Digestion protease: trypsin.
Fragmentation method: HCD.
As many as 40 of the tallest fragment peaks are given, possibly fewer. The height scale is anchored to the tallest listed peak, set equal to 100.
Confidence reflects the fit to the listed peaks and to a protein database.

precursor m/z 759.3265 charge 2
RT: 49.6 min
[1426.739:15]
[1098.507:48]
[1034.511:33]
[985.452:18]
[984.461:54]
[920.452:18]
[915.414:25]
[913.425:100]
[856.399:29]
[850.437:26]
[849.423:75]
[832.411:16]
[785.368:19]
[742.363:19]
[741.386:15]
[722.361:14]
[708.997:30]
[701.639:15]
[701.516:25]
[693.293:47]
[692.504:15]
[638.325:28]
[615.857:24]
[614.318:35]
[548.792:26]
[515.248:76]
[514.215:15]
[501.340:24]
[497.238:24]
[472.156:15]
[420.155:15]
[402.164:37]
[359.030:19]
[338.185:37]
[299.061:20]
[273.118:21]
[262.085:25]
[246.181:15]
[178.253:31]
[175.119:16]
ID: SANM[Oxidation]NAGAM[Oxidation]NSVYR
Estimated confidence: 99%
Not ruled out: none in contention
PTMs: oxidation on M4 and oxidation on M9
Formula: C59H96N20O23S2
Calculated mass: 1516.6399 Da
Precursor error: -0.9 ppm
Intensity explained: 41%
Neutral mass: 1516.638 Da
Stretches of unproven order: S1-N3, N10-V12
Explained peaks:
175.119 y1
338.185 y2
638.325 y5
785.368 y6
856.399 y7
913.425 y8
984.461 y9
1098.507 y10
273.118 b3
420.155 b4
849.423 y8-CH4SO
1034.511 y10-CH4SO